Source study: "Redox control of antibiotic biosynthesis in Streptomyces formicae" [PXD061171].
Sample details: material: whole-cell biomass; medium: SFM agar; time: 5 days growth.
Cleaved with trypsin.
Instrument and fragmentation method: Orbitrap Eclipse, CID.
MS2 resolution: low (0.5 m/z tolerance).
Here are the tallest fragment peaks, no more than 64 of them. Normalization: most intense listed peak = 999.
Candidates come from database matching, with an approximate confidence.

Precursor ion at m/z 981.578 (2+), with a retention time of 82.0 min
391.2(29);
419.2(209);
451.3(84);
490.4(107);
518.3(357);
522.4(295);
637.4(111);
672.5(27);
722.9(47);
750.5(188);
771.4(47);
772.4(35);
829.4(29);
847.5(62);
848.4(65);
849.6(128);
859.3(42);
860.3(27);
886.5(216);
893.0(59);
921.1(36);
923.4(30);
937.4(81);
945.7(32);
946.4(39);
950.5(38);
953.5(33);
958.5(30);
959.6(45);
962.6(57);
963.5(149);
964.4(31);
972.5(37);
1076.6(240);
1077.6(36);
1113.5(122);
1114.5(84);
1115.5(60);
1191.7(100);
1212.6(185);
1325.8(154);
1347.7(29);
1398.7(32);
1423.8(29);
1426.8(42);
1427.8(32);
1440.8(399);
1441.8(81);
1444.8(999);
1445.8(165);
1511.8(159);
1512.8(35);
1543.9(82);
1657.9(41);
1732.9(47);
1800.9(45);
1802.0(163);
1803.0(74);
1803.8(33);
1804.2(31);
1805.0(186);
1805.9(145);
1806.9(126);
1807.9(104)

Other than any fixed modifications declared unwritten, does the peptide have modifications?
Yes. Reportable: a TMTpro tag on the N-terminus and a TMTpro tag on K13.

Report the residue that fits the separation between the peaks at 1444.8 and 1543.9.
They sit 99.1 apart, and that matches valine (V) (residue mass 99.1).

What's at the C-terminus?
Lysine, written K.

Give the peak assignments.
451.3 y1 +K(tmtpro) | 522.4 y2 +A | 637.4 y3 +D | 750.5 y4 +L | 849.6 y5 +V | 962.6 y6 +L | 1076.6 y7 +N | 1191.7 y8 +D | 1347.7 y10 +GV | 1444.8 y11 +P | 722.9 y11(2+) | 1543.9 y12 +V | 419.2 b1 +(tmtpro)-N | 518.3 b2 +V | 672.5 b4 +PG | 771.4 b5 +V | 886.5 b6 +D | 1113.5 b8 +NL | 1212.6 b9 +V | 1325.8 b10 +L | 1440.8 b11 +D | 1511.8 b12 +A | 945.7 y6-NH3 | 1426.8 y11-H2O | 1423.8 b11-NH3 | 391.2 a1 | 490.4 a2 | 1077.6 y7 isotope | 1114.5 b8 isotope | 1441.8 b11 isotope | 1445.8 y11 isotope | 1512.8 b12 isotope

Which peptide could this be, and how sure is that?
(tmtpro)-NVPGVDNLVLDAK(tmtpro)
Confidence in the match: almost certain, 99%